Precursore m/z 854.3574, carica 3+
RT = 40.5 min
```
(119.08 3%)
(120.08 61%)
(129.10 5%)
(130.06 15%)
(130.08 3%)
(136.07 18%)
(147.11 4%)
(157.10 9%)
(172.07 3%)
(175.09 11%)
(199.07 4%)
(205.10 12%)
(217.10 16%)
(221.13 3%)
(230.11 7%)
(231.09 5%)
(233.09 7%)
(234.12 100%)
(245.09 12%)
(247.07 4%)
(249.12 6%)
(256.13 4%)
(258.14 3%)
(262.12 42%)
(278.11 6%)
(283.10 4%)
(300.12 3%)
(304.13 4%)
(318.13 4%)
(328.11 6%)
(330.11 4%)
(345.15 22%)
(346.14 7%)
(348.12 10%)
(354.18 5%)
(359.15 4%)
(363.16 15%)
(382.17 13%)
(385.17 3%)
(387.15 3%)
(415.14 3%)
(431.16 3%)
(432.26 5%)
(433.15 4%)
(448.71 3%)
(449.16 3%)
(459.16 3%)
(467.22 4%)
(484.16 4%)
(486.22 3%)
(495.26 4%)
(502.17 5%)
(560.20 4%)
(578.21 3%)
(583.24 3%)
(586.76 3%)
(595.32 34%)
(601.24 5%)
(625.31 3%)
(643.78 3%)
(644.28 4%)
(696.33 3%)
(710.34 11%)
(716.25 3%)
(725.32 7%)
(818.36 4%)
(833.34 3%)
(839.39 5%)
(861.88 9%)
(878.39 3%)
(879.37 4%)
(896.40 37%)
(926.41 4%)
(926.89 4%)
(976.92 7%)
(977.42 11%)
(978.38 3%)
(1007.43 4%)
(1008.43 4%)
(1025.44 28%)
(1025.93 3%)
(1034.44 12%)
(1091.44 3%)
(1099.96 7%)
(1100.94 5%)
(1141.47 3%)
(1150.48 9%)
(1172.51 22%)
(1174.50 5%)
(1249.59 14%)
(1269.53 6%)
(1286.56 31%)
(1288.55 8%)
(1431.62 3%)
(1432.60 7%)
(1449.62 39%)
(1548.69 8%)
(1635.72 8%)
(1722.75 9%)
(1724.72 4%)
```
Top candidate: NFTMDTESSVYNFEGEDYREK, confident, 99%
Mods: none | Monoisotopic mass: 2560.0700 Da | Precursor error: -7.7 ppm | Cleavages seen: 18 of 20 | Protein's organism: Homo sapiens | Residues whose order the peaks leave open: N1-F2, R19-E20
Fragment ions: 120.08 imm. F, 129.10 y1-H2O, 130.08 y1-NH3, 136.07 imm. Y, 147.11 y1, 205.10 int TM-CO, 221.13 int FT-CO, 233.09 int TM, 234.12 a2, 245.09 b2-NH3, 247.07 int MD, 249.12 int FT, 258.14 y2-H2O, 262.12 b2, 278.11 int YN, 318.13 int TES, 330.11 int TMD-H2O, 345.15 b3-H2O, 346.14 b3-NH3, 348.12 int TMD, 363.16 b3, 432.26 y3, 433.15 int DTES, 448.71 y7++, 586.76 y9++, 595.32 y4, 643.78 y10++, 644.28 y10++ M+1, 710.34 y5, 725.32 y11++, 818.36 y13++, 839.39 y6, 861.88 y14++, 878.39 y7-H2O, 879.37 y7-NH3, 896.40 y7, 926.41 y15++, 976.92 y16++, 977.42 y16++ M+1, 1007.43 y8-H2O, 1008.43 y8-NH3, 1025.44 y8, 1025.93 y17-NH3++, 1034.44 y17++, 1091.44 y18-NH3++, 1099.96 y18++, 1141.47 y19-H2O++, 1150.48 y19++, 1172.51 y9, 1269.53 y10-NH3, 1286.56 y10, 1431.62 y11-H2O, 1432.60 y11-NH3, 1449.62 y11, 1548.69 y12, 1635.72 y13, 1722.75 y14

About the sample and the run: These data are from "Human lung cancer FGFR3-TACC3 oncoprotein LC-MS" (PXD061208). Source organism: Homo sapiens. Protease used: trypsin. The spectra come from Orbitrap Exploris 480, and fragmentation was by HCD.